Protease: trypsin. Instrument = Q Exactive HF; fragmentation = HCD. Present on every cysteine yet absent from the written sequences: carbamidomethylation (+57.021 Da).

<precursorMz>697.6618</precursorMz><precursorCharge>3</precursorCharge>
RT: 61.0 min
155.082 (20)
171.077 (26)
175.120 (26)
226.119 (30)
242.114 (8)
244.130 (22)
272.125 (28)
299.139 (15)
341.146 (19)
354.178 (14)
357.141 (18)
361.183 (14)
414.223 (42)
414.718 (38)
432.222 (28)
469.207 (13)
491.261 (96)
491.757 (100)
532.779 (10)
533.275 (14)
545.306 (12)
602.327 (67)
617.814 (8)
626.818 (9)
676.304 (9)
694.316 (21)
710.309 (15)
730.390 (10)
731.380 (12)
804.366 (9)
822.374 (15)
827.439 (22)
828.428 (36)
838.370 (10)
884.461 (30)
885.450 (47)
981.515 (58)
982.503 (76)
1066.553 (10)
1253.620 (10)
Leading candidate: GSPGADGPAGSPGTPGPQ[+0.9840]GIAGQ[+0.9840]R
P(correct): 0.75
Measured neutral mass: 2089.964 Da
Peak annotations: PG internal 155.08 | y1 175.12 | PGA internal 226.12 | b3 242.11 | b4 299.14 | PGAD internal 341.15 | y3 361.18 | y8²⁺ 414.72 | y4 432.22 | y10²⁺ 491.76 | y11-H2O²⁺ 533.28 | y5 545.31 | y6 602.33 | b9 710.31 | y7 731.38 | y8 828.43 | y9 885.45 | y10 982.50